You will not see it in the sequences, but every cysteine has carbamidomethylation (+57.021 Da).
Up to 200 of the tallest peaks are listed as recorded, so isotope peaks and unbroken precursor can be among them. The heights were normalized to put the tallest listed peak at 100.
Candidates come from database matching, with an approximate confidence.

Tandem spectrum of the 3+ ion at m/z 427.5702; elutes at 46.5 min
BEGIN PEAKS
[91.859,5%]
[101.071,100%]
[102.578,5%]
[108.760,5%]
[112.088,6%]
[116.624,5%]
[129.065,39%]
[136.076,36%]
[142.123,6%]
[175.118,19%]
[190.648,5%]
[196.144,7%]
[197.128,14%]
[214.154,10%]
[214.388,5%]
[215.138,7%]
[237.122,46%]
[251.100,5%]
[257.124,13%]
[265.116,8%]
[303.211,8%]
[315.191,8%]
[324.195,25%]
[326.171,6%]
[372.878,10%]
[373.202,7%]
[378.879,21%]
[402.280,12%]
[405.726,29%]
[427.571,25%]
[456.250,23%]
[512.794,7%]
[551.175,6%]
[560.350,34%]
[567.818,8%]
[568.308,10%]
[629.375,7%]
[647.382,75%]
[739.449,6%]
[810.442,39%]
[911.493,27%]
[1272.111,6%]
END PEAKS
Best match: GAQLTYSGTVKR
P(correct): 99%
PTMs: none
Calculated monoisotopic mass: 1279.6884 Da
Error: +0.3 ppm
Explained intensity: 85%
Bond coverage: 9 of 11
Neutral mass: 1279.689 Da
Residues whose order the peaks leave open: G1-A2, G8-T9
Ions assigned:
ion	m/z
a2	101.071
y6	647.382
int(TY-CO)	237.122
b2	129.065
y7	810.442
immonium Y	136.076
y5	560.350
y7^2	405.726
y8	911.493
y6^2	324.195
prec^3	427.571
y8^2	456.250
y1	175.118
int(LT-H2O)	197.128
b3	257.124
y3	402.280
y10-NH3^2	568.308
y10-H2O^2	567.818
y6-H2O^2	315.191
int(TY)	265.116
y2	303.211
y9^2	512.794
y6-H2O	629.375
int(LT)	215.138
immonium R-NH3	112.088
int(YS)	251.100

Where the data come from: Organisms in this study: Leishmania tarentolae and Trypanosoma cruzi cruzi. Enzyme: trypsin. Tandem mass spectra were obtained on Q Exactive.